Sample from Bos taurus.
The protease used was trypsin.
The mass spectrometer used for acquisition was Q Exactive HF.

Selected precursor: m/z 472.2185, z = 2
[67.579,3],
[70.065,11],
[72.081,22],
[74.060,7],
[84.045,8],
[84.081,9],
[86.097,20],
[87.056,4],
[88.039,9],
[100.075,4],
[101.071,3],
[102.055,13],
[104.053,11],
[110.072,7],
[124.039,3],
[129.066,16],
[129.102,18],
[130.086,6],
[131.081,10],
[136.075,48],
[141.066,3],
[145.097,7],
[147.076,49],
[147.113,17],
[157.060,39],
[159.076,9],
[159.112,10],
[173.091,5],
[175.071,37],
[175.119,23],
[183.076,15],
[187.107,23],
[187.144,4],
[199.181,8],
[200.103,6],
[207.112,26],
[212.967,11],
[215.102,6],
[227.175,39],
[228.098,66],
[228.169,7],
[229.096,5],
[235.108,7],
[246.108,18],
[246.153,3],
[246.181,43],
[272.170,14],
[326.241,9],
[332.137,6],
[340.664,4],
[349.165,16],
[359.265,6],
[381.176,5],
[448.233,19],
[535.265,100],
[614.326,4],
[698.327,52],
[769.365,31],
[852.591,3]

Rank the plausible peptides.
SSAYSVC(pam)R
Confidence: almost certain
Also possible: none found

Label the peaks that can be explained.
m/z 175.119: y1
m/z 349.165: y2
m/z 448.233: y3
m/z 535.265: y4
m/z 698.327: y5
m/z 769.365: y6
m/z 175.071: b2
m/z 246.108: b3
m/z 332.137: y2-NH3
m/z 340.664: y5-H2O++
m/z 157.060: b2-H2O
m/z 228.098: b3-H2O
m/z 147.076: a2
m/z 131.081: int(SA-CO)
m/z 141.066: int(SA-H2O)
m/z 159.076: int(SA)
m/z 159.112: int(SV-CO)
m/z 187.107: int(SV)
m/z 207.112: int(AY-CO)
m/z 235.108: int(AY)
m/z 72.081: V immonium
m/z 136.075: Y immonium

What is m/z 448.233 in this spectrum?
mz=448.233; ion=y3; description=the last 3 residues (VCR), charge 1+

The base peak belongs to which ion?
The ion y4 accounts for m/z 535.265: the last 4 residues (SVCR), charge 1+.

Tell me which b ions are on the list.
b2 and b3.

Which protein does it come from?
Dipeptidase 1 (DPEP1, Q3SZM7), residues 236 to 243.